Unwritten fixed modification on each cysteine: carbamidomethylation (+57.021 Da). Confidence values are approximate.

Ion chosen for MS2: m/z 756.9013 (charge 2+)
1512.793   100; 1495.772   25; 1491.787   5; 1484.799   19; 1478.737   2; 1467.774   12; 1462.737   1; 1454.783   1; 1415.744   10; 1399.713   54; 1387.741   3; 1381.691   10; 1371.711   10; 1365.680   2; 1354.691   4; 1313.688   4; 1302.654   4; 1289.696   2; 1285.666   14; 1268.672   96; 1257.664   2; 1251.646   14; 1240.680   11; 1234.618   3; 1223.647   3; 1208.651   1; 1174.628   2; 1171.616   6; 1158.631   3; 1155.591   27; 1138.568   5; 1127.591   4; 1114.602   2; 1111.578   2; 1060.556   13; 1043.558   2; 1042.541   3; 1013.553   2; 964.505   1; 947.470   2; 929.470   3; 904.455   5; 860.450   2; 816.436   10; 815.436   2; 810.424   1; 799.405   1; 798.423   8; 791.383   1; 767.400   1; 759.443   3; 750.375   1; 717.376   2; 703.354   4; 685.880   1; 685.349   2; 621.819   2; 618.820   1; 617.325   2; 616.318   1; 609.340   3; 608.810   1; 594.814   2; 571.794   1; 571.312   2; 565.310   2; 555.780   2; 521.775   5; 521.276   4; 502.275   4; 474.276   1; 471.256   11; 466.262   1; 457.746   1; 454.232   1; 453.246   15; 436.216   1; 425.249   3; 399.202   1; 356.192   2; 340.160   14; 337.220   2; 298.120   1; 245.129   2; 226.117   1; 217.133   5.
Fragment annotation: nothing assigned
Candidates, best first: no peptide assigned
Neutral mass: 1511.788 Da

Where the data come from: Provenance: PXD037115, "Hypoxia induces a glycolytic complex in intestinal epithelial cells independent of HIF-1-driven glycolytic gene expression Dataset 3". Organism of origin: Homo sapiens. Recorded for this sample: strain: Caco-2; material: cells. For digestion, trypsin was used. Measured on Q Exactive. Where isotope peaks gave a fragment's charge, it was converted to its singly charged m/z.